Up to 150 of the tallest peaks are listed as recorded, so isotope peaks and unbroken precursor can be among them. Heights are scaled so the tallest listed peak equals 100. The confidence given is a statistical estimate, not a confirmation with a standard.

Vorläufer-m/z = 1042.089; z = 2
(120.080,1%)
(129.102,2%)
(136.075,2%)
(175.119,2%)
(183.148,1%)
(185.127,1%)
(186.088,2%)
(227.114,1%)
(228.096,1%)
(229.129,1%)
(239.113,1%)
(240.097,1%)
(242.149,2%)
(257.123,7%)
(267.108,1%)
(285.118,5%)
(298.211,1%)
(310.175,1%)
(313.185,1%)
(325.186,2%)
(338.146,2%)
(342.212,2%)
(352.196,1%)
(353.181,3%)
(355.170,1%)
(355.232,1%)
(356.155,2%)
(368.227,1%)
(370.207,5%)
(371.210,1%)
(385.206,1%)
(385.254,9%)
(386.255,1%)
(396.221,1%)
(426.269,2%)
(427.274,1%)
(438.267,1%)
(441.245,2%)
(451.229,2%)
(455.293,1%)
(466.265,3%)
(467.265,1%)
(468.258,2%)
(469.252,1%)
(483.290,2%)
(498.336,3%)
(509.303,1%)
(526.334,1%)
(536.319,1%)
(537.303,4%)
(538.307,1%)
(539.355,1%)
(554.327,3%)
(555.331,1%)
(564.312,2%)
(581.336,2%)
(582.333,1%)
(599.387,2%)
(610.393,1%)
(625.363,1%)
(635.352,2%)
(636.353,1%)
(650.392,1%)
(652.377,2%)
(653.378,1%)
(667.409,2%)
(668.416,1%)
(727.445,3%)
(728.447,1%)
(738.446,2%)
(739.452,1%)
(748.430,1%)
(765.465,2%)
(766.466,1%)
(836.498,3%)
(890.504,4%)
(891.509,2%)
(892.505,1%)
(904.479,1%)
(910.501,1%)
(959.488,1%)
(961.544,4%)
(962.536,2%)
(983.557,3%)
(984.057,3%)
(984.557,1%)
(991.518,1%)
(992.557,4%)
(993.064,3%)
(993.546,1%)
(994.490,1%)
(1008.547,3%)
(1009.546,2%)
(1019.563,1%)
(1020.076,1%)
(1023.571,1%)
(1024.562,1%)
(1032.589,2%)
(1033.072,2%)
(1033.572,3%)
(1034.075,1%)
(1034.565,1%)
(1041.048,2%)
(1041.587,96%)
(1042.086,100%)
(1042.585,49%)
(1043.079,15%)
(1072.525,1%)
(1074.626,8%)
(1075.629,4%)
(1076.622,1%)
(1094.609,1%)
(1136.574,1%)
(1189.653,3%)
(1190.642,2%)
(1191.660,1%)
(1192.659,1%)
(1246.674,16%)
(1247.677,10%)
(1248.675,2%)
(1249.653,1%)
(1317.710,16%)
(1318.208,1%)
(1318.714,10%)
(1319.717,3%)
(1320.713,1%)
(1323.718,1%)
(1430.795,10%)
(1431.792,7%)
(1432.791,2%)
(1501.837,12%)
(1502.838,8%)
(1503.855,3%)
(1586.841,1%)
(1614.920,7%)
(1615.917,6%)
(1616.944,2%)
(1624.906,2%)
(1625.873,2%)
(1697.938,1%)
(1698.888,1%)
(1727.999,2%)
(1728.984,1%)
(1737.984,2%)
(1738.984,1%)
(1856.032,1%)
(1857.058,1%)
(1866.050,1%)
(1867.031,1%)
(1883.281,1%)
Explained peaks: 136.075 -> Imm-Y, 175.119 -> y1, 185.127 -> internal AI, 186.088 -> internal QG, 228.096 -> b2, 242.149 -> internal GAI, 257.123 -> a3, 267.108 -> b3-H2O, 285.118 -> b3, 298.211 -> internal AIL, 313.185 -> internal ALAG, 338.146 -> b4-H2O, 355.232 -> internal GAIL, 356.155 -> b4, 368.227 -> y3-NH3, 370.207 -> internal QGAI, 371.210 -> internal QGAI iso1, 385.254 -> y3, 386.255 -> y3 iso1, 451.229 -> b5-H2O, 498.336 -> y4, 564.312 -> b6-H2O, 599.387 -> y5, 635.352 -> b7-H2O, 636.353 -> b7-H2O iso1, 727.445 -> y6, 728.447 -> y6 iso1, 748.430 -> b8-H2O, 890.504 -> y7, 891.509 -> y7 iso1, 892.505 -> y7 iso2, 961.544 -> y8, 983.557 -> y19-H2O++, 984.057 -> y19-H2O++ iso1, 984.557 -> y19-H2O++ iso2, 991.518 -> b11-H2O, 992.557 -> y19++, 993.064 -> y19++ iso1, 1033.072 -> p-H2O++, 1033.572 -> p-H2O++ iso1, 1034.075 -> p-H2O++ iso2, 1074.626 -> y9, 1075.629 -> y9 iso1, 1189.653 -> y10, 1246.674 -> y11, 1247.677 -> y11 iso1, 1248.675 -> y11 iso2, 1317.710 -> y12, 1318.714 -> y12 iso1, 1319.717 -> y12 iso2, 1320.713 -> y12 iso3, 1430.795 -> y13, 1431.792 -> y13 iso1, 1432.791 -> y13 iso2, 1501.837 -> y14, 1502.838 -> y14 iso1, 1614.920 -> y15, 1615.917 -> y15 iso1, 1698.888 -> b17, 1727.999 -> y16
Peptide call: (ac)-GQGAILALAGDLAYQTLPLR (90%)
PTMs: acetylation on the N-terminus
Molecular formula: C94H155N25O28
Intensity explained: 38%
Cleavages seen: 18 of 19
Source protein: Lck-interacting transmembrane adapter 1 (LIME1, Q9H400)
Protein positions: 222-241
Species: Homo sapiens
Residues the ladder does not order: P18-L19

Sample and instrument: Sample species: Homo sapiens. The protease used was trypsin. Peptide fragmentation: HCD.